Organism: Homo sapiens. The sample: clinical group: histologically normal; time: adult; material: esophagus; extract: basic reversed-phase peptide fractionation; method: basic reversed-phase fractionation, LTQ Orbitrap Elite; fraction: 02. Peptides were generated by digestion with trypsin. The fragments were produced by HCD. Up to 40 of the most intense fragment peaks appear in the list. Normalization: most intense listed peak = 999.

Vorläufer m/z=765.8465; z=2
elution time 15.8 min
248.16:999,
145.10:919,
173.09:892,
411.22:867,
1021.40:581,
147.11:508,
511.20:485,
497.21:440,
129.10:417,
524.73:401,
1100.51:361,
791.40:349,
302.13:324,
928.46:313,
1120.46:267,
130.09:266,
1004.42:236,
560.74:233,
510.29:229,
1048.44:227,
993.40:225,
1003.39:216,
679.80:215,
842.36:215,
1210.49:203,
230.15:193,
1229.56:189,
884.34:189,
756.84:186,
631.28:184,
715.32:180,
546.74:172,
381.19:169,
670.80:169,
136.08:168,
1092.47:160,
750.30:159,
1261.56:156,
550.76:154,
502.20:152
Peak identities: y1 147.11 | y2 248.16 | y3 411.22 | y4 510.29 | y7 791.40 | y8 928.46 | y10 1100.51 | y10++ 550.76 | y11 1229.56 | y12++ 679.80 | y13++ 715.32 | b2 173.09 | b3 302.13 | b9 884.34 | b10 1021.40 | b10++ 511.20 | b11 1120.46 | b11++ 560.74 | y1-H2O 129.10 | y1-NH3 130.09 | y2-H2O 230.15 | y12-H2O++ 670.80 | b10-H2O 1003.39 | b10-H2O++ 502.20 | a2 145.10 | a10 993.40 | a11 1092.47 | prec-H2O++ 756.84 | GSHV internal 381.19 | immonium Y 136.08
ID: TAQ[Deamidated]EGDHGSHVYTK
Probability: 0.99
Other possibilities: nothing close
PTMs: deamidation on Q3 | Calculated monoisotopic mass: 1529.6747 Da | Explained intensity: 82% | Protein: Alpha-2-macroglobulin (A2M, P01023) | Position in protein: 1134-1147 | Residues the ladder does not order: G5-D6, G8-S9